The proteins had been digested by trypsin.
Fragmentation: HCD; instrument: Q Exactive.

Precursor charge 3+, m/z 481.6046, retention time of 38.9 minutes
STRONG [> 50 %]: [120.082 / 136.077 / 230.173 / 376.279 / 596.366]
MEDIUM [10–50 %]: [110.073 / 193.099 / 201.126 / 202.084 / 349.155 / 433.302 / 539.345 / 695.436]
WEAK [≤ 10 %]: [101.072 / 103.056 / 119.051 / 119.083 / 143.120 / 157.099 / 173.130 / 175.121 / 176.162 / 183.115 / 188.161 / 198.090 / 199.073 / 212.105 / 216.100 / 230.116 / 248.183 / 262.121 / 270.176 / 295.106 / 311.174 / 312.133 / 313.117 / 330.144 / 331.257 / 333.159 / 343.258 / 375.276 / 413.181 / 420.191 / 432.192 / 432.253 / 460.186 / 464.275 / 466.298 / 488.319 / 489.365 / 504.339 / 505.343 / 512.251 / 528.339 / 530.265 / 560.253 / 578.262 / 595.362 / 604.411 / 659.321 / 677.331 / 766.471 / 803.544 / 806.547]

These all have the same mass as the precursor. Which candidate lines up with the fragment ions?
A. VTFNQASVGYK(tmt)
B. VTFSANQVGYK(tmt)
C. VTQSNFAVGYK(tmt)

C

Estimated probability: 99%
Peak identities: [(101.072, "immonium Q"), (120.082, "immonium F"), (136.077, "immonium Y"), (157.099, "internal VG"), (173.130, "a2"), (183.115, "b2-H2O"), (198.090, "internal QS-H2O"), (201.126, "b2"), (202.084, "internal SN"), (212.105, "internal TQ-H2O"), (216.100, "internal QS"), (230.116, "internal TQ"), (230.173, "cleaved tag"), (262.121, "internal NF"), (270.176, "y2²⁺"), (311.174, "b3-H2O"), (312.133, "internal QSN-H2O"), (330.144, "internal QSN"), (333.159, "internal NFA"), (349.155, "internal SNF"), (376.279, "y1"), (420.191, "internal SNFA"), (512.251, "b5-H2O"), (530.265, "b5"), (539.345, "y2"), (596.366, "y3"), (659.321, "b6-H2O"), (677.331, "b6"), (695.436, "y4"), (766.471, "y5")]